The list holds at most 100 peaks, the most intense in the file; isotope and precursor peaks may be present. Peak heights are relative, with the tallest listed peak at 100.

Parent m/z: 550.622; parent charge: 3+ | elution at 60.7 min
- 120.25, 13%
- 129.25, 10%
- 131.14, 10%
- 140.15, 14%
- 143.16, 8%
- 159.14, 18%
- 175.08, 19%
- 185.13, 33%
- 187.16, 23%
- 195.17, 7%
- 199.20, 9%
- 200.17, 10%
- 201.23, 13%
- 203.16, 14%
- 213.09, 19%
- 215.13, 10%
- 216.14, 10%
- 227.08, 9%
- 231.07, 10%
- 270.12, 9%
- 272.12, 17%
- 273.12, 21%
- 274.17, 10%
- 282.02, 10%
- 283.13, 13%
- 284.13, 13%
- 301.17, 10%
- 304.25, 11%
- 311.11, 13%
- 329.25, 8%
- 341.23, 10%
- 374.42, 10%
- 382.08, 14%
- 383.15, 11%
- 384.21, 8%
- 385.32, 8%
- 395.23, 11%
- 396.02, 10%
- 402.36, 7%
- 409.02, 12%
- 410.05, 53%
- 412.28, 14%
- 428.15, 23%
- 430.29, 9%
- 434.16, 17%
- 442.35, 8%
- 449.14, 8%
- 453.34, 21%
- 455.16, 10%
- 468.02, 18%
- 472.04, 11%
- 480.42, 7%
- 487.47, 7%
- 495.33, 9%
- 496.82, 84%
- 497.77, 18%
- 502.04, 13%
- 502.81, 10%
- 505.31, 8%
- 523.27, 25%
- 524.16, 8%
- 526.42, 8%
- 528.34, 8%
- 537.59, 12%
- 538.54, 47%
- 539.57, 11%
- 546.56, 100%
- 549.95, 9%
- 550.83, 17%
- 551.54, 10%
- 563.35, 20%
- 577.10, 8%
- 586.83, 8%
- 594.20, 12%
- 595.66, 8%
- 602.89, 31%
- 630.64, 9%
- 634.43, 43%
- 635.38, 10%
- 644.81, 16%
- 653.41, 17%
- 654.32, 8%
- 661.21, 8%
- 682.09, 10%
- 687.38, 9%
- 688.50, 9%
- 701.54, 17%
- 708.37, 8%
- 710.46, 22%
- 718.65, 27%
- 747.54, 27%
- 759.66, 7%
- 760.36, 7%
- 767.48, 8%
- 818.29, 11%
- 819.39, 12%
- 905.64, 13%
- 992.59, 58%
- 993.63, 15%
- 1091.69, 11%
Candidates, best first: {"ETGGTLVSSALAEMKR": "99%"}
PTMs: none | Formula: C68H120N20O25S | Explained intensity: 40% | Backbone bonds with an ion: 13 of 15 | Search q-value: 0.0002 | Precursor neutral mass: 1648.844 Da
Interpreted peaks: y(1) 175.08 | a(2) 203.16 | b(2)-H2O 213.09 | b(2) 231.07 | b(3)-H2O 270.12 | y(11)+++ 402.36 | y(7)++ 410.05 | y(3) 434.16 | y(8)++ 453.34 | y(9)++ 496.82 | y(10)++ 546.56 | y(4) 563.35 | y(11)++ 602.89 | y(5) 634.43 | y(5) 13C 635.38 | y(12)++ 653.41 | y(13)++ 682.09 | y(14)++ 710.46 | y(6) 747.54 | y(8) 905.64 | y(9) 992.59 | y(9) 13C 993.63 | y(10) 1091.69

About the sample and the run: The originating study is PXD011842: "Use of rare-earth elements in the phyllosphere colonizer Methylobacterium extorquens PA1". Source species: Methylorubrum extorquens PA1. Recorded for this sample: strain: PA1; material: bacterial cells. Proteolytic enzyme: trypsin. Tandem mass spectra were obtained on Orbitrap Fusion by means of HCD fragmentation. Expect fragment mass errors of up to 0.5 m/z.